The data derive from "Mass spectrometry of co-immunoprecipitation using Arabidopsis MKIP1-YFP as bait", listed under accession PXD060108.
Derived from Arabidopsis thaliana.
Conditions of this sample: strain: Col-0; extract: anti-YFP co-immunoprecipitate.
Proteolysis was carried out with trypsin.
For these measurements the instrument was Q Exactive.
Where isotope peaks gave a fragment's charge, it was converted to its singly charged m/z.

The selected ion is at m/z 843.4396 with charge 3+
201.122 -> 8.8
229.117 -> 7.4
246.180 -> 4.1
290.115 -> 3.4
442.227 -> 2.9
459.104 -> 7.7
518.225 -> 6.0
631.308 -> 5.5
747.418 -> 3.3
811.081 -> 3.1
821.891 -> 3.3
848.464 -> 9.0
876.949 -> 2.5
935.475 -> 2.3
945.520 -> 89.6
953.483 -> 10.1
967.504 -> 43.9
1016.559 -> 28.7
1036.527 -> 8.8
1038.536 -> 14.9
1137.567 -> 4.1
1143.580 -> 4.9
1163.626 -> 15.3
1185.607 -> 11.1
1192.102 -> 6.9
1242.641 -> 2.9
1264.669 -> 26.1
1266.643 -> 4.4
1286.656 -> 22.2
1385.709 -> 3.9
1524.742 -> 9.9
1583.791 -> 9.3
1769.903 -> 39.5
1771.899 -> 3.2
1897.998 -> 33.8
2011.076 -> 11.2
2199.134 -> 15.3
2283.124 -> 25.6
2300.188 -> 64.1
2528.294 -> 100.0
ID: unknown
Observed mass: 2527.297 Da